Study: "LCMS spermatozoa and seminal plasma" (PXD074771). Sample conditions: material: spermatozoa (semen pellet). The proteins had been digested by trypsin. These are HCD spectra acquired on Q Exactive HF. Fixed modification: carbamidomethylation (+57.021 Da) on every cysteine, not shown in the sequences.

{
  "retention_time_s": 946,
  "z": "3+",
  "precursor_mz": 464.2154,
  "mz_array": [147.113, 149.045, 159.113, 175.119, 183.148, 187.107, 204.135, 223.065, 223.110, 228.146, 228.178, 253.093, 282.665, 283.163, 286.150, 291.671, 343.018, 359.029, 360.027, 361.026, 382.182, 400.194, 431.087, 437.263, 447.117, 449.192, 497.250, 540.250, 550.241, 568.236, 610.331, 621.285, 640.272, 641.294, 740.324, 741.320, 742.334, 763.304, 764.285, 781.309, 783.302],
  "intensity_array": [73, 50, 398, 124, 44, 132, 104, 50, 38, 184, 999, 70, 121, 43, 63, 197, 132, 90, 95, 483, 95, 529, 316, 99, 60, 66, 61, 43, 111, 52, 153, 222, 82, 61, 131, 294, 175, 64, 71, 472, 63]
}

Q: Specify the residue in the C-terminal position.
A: R (arginine).

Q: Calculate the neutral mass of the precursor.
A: 1389.624 Da, where the mass equals 3 times (m/z − 1.00728).

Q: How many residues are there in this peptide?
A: The peptide is 11 residues long.

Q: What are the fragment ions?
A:
175.119  y1 +R
449.192  y3 +NC
550.241  y4 +T
621.285  y5 +A
781.309  y6 +C
286.150  b2 +ER
400.194  b3 +N
497.250  b4 +P
610.331  b5 +I
763.304  y6-H2O
764.285  y6-NH3
382.182  b3-H2O

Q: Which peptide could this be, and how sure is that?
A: ERNPICATNCR
Chance of being right: 0.99
Lower-ranked matches: none close

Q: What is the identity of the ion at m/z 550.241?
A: At m/z 550.241 the ion is y4, which denotes the last 4 residues (TNCR), charge 1+.

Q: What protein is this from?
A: Kazal-like domain-containing protein (A0A9L0R9V3), residues 52 to 62.

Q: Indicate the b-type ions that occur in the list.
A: b2, b3, b4 and b5.

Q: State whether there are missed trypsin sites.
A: 1, located after R2.